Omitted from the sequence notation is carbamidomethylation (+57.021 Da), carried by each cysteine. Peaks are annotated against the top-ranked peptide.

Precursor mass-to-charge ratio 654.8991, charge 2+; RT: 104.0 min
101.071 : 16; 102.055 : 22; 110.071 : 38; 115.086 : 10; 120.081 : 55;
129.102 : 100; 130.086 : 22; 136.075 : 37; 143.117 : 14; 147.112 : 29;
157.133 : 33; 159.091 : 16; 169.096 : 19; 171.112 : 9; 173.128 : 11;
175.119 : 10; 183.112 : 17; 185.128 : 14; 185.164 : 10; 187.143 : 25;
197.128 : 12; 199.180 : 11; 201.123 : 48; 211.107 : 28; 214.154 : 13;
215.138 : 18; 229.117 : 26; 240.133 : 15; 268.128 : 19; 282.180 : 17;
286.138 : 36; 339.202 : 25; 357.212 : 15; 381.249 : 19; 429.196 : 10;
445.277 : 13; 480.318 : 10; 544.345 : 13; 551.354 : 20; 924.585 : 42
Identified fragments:
147.11  y1
445.28  y4
544.35  y5
924.59  y9
229.12  b2
286.14  b3
129.10  y1-H2O
130.09  y1-NH3
357.21  y3-NH3
211.11  b2-H2O
268.13  b3-H2O
102.06  a1
201.12  a2
282.18  internal PAI
381.25  internal VPAI
480.32  internal PAIVV
551.35  internal PAIVVA
Interpretation: Q(deam)VGVPAIVVALNK - high
Modified residues: deamidation on Q1
Chemical formula: C60H105N15O17
Mass error: +1.8 ppm
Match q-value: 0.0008
Precursor neutral mass: 1307.784 Da

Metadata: Calculus (<10 mg) decalcified with EDTA (Tryps-IN protocol); EDTA supernatant and washed pellet fractions digested with trypsin and Lys-C, C18 StageTip cleanup; LC-MS/MS on Orbitrap Q Exactive Plus. Sample details: organism: Homo sapiens; material: dental calculus (archaeological). Digestion of the proteins employed trypsin. Fragmentation: HCD; instrument: Q Exactive Plus.